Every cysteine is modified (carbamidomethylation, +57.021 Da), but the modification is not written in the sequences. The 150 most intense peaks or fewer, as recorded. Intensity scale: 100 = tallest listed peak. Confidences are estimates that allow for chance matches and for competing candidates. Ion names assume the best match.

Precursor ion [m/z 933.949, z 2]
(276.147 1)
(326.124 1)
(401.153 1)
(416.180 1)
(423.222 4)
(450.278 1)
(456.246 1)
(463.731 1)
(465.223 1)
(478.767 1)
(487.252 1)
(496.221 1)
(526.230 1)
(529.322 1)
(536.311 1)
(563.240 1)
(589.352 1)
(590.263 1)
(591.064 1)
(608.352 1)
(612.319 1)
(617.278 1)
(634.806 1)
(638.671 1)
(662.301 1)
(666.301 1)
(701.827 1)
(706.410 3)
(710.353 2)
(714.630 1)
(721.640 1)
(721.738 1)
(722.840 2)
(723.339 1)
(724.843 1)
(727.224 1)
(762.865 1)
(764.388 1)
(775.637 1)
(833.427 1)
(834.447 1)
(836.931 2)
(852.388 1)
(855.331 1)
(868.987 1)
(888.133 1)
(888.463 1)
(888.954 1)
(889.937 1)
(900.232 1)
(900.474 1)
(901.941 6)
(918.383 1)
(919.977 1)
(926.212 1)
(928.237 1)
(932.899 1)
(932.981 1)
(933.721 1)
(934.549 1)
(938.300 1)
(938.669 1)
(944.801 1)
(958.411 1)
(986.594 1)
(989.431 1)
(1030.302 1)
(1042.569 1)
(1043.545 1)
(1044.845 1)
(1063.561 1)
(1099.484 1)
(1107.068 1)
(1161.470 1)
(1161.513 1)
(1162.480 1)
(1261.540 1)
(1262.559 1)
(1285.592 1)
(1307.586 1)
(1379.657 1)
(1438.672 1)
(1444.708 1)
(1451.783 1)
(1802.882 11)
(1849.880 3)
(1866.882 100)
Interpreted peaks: 423.222 y3, 536.311 y4, 706.410 y6, 918.383 b9, 989.431 b10, 1161.470 b12, 666.301 b14++, 722.840 b15++, 401.153 b4-NH3, 852.388 b17-NH3++, 901.941 precursor-CH4SO++, 1866.882 precursor, 723.339 b15++ M+1
Sequence: GM[Oxidation]GRPCVSGAGDVAIFEK [low]
Precursor neutral mass: 1865.883 Da

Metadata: Species sampled: Caulobacter vibrioides NA1000. Sample details: strain: NA1000; material: whole cells. Proteolysis was carried out with trypsin. Mass spectrometer used: timsTOF Pro.